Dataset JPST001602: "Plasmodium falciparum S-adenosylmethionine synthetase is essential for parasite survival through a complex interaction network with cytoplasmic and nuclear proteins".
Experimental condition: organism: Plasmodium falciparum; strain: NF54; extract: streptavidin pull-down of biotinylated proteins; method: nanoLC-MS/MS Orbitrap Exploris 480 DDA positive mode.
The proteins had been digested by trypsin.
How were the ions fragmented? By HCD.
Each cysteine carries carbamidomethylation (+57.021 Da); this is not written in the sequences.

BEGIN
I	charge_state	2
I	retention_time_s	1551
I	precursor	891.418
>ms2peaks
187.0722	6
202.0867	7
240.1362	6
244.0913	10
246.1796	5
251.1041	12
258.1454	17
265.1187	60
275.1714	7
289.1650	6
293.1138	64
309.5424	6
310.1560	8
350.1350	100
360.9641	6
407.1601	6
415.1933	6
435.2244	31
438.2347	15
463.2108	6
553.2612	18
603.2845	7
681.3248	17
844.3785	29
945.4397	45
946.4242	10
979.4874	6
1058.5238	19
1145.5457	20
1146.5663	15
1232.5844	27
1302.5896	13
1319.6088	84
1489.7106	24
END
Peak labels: 275.1714 (y2 +QK), 438.2347 (y3 +Y), 553.2612 (y4 +D), 681.3248 (y5 +Q), 844.3785 (y6 +Y), 945.4397 (y7 +T), 1058.5238 (y8 +L), 1145.5457 (y9 +S), 1232.5844 (y10 +S), 1319.6088 (y11 +S), 1489.7106 (y13 +GI), 293.1138 (b2 +YE), 350.1350 (b3 +G), 463.2108 (b4 +I), 258.1454 (y2-NH3), 1302.5896 (y11-NH3), 265.1187 (a2), 435.2244 (a4), 187.0722 (internal EG), 244.0913 (internal QD)
Proposed sequence: YEGISSSLTYQDYQK
Match probability: 99%
Modified residues: none; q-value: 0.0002; Measured neutral mass: 1780.821 Da